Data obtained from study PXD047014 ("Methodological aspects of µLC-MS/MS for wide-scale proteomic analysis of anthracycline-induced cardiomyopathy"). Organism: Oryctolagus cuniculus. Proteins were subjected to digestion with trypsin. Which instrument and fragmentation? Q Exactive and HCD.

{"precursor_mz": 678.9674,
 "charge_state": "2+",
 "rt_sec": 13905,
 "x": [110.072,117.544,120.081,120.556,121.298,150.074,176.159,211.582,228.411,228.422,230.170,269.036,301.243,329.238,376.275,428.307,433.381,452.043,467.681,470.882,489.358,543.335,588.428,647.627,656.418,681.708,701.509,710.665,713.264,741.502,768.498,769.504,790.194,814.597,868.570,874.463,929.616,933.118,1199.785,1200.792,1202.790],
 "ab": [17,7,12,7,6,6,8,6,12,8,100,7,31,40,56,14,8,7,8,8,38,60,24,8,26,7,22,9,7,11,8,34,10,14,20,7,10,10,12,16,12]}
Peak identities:
- y1, 376.275
- y2, 489.358
- y3, 588.428
- y4, 701.509
- y5, 814.597
- y6, 929.616
- b1, 329.238
- b2, 428.307
- b3, 543.335
- b4, 656.418
- b5, 769.504
- b6, 868.570
- a1, 301.243
- a5, 741.502
- whole tag, 230.170
Leading candidate: (tmt)-VVDLLVIK(tmt)
ID confidence: almost certain
Calculated mass: 1355.9158 Da
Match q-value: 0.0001
Protein: NADH dehydrogenase [ubiquinone] 1 alpha subcomplex subunit 6 (NDUFA6, G1T9F6)
Protein positions: 105-112
Observed mass: 1355.920 Da